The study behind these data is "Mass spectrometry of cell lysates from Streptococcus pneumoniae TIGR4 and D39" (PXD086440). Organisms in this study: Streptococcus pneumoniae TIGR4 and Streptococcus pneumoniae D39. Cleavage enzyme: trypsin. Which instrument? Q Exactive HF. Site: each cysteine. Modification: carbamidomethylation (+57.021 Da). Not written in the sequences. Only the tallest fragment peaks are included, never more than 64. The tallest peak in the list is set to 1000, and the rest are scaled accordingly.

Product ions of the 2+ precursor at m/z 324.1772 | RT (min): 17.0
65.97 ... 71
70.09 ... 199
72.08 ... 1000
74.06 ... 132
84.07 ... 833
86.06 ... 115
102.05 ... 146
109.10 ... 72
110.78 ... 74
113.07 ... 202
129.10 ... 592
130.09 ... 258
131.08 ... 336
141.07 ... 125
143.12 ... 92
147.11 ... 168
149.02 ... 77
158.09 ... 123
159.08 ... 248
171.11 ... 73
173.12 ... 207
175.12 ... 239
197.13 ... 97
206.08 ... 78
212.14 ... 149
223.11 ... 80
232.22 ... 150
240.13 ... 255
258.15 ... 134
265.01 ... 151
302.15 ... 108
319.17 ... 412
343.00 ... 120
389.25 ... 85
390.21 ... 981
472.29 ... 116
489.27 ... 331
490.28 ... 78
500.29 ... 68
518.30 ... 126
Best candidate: GTVASGR
Estimated confidence: highly likely
Molecular formula: C25H46N10O10
Monoisotopic mass: 646.3398 Da
Precursor mass error: +0.0 ppm
Explained intensity: 50%
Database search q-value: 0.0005
Species: Streptococcus pneumoniae
Observed mass: 646.340 Da
Residues the ladder does not order: G1-T2, S5-G6
Fragment annotation: imm(V) at 72.08, imm(T) at 74.06, a2 at 131.08, b2-18 at 141.07, y1-17 at 158.09, b2 at 159.08, y1 at 175.12, b3-18 at 240.13, b3 at 258.15, y3-17 at 302.15, y3 at 319.17, y4 at 390.21, y5 at 489.27